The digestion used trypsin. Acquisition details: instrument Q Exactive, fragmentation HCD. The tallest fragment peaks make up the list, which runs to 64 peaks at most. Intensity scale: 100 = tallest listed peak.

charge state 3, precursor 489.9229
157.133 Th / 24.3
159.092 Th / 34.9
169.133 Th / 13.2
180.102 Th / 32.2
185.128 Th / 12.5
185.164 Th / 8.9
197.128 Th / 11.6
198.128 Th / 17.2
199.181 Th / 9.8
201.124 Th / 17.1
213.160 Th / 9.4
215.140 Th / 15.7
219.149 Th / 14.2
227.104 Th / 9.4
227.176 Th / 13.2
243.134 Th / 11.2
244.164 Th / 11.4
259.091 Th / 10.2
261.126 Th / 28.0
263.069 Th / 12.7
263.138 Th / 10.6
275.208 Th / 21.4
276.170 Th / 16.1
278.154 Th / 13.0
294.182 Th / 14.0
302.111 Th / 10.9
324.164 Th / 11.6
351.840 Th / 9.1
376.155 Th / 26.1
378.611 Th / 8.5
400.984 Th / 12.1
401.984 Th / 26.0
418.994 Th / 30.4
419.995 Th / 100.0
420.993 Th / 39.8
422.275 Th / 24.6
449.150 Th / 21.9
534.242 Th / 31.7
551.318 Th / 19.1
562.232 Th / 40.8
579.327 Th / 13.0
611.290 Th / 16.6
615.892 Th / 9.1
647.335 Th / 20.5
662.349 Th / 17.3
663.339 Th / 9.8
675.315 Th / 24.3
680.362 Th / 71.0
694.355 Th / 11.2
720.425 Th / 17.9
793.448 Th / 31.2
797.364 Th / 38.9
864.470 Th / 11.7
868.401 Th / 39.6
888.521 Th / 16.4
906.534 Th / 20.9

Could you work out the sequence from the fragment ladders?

From precursor m/z 489.9229 and charge 3+, the neutral mass comes to 1466.747 Da.

y ladder, read from the C-terminal end, beginning with water plus a proton (19.018):
y2 275.208: +256.190 = tentatively K + K
y3 422.275: +147.067 = F
y4 551.318: +129.043 = E
y5 680.362: +129.044 = E
y6 793.448: +113.086 = L/I
y7 906.534: +113.086 = L/I
The gap from the last y ion to the whole peptide (MH+) is 561.22, which corresponds to a gap of unknown composition

Here is the b series, read from the N-terminus and starting from a proton (1.007):
b2 261.126: +260.119 = a gap, perhaps L/I + M(+15.99), or P + Y
b3 376.155: +115.029 = D
b4 562.232: +186.077 = W
b5 675.315: +113.083 = L/I

Reading, N- to C-terminus: <gap 260.119>DWLLEEF<gap 256.190> (unresolved stretches are given as masses). Mass does not tell L from I, so L stands for either.

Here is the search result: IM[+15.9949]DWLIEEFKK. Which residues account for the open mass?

260.119: IM[+15.9949], 260.119 by calculation
256.190: KK, 256.190 by calculation
Total: 1466.748 Da calculated, 1466.747 Da from the precursor.

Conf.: 0.99
Ions assigned: [(275.208, "y2+"), (422.275, "y3+"), (551.318, "y4+"), (680.362, "y5+"), (793.448, "y6+"), (906.534, "y7+"), (261.126, "b2+"), (376.155, "b3+"), (562.232, "b4+"), (675.315, "b5+"), (662.349, "y5-H2O+"), (663.339, "y5-NH3+"), (888.521, "y7-H2O+"), (197.128, "b2-CH4SO+"), (534.242, "a4+"), (449.150, "internal M[+15.9949]DW"), (159.092, "immonium W")]